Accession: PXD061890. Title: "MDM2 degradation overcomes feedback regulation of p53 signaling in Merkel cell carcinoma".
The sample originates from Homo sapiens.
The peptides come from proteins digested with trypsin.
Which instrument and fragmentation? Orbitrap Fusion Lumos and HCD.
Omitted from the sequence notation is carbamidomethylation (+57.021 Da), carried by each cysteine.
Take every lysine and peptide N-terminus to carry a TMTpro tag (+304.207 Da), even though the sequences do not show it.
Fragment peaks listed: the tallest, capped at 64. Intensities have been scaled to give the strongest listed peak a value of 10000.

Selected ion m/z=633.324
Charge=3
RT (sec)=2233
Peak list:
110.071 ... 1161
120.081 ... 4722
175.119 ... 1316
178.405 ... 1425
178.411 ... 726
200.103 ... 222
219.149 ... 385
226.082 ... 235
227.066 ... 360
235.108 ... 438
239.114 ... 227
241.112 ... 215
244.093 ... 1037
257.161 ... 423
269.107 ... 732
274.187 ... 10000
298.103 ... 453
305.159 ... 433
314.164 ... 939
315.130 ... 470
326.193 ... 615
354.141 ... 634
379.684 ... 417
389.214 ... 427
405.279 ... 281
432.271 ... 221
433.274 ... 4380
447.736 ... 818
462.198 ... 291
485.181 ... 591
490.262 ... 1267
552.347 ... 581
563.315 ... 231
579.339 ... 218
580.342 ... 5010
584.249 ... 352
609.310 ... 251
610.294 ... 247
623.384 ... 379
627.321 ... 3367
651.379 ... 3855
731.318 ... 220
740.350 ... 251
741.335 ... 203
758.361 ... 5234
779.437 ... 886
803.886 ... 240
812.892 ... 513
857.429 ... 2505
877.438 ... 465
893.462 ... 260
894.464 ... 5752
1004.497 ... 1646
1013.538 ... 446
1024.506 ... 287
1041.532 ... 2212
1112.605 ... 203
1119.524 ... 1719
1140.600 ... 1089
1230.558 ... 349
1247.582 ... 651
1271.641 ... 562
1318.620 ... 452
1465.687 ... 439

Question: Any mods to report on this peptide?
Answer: No, none to report.

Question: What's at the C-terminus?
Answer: Residue: arginine (R).

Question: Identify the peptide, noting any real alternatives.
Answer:
1) QFAQDFVMHTDVR: high

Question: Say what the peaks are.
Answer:
175.119  y1
274.187  y2
389.214  y3
490.262  y4
627.321  y5
314.164  y5²⁺
758.361  y6
379.684  y6²⁺
857.429  y7
1004.497  y8
1119.524  y9
1247.582  y10
1318.620  y11
1465.687  y12
433.274  b1
580.342  b2
651.379  b3
779.437  b4
894.464  b5
1041.532  b6
1140.600  b7
1271.641  b8
812.892  b11²⁺
257.161  y2-NH3
609.310  y5-H2O
610.294  y5-NH3
305.159  y5-H2O²⁺
740.350  y6-H2O
741.335  y6-NH3
1230.558  y10-NH3
563.315  b2-NH3
877.438  b5-NH3
1024.506  b6-NH3
803.886  b11-H2O²⁺
405.279  a1
552.347  a2
623.384  a3
1013.538  a6
1112.605  a7
200.103  int AQ
239.114  int HT
241.112  int MH-CO
244.093  int QD
269.107  int MH
315.130  int AQD
354.141  int HTD
462.198  int FAQD
485.181  int MHTD
110.071  imm. H
120.081  imm. F

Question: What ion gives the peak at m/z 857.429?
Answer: The peak at m/z 857.429 is y7: the last 7 residues (VMHTDVR), charge 1+.

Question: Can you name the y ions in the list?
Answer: y1, y2, y3, y4, y5, y6, y7, y8, y9, y10, y11 and y12.

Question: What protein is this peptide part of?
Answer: Protein arginine N-methyltransferase 3 (PRMT3, O60678), residues 188 to 200.

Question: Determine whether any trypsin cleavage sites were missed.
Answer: None.